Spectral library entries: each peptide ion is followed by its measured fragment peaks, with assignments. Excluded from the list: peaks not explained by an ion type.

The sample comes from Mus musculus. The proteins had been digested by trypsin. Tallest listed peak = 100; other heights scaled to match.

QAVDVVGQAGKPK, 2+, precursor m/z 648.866
385.205 10 int(AVDV)
385.218 12 int(QAGK)
397.167 25 b(4)-NH3
414.199 11 b(4)
495.250 8 b(5)-H2O
496.234 29 b(5)-NH3
500.319 20 y(5)
549.328 12 y(11)^2
611.353 10 y(6)-NH3
612.328 15 b(6)
628.369 24 y(6)
639.855 31 prec-H2O^2
640.348 34 prec-NH3^2
669.364 10 b(7)
685.398 85 y(7)
779.395 15 b(8)-H2O
784.468 100 y(8)
850.435 31 b(9)-H2O
883.534 30 y(9)
998.555 89 y(10)
1035.575 18 b(11)-H2O
1036.552 22 b(11)-NH3
1079.620 8 y(11)-H2O
1097.622 47 y(11)
Reliability: 99%

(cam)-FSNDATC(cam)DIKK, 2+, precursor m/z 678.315
377.114 4 int(TC(cam)D)
575.205 7 b(5)-NH3
592.230 4 b(5)
669.797 4 prec-NH3^2
693.275 5 b(6)
764.394 9 y(6)
835.431 20 y(7)
950.456 11 y(8)
1064.505 30 y(9)
1134.525 3 y(10)-NH3
1151.526 15 y(10)
1355.623 100 prec
Reliability: 85%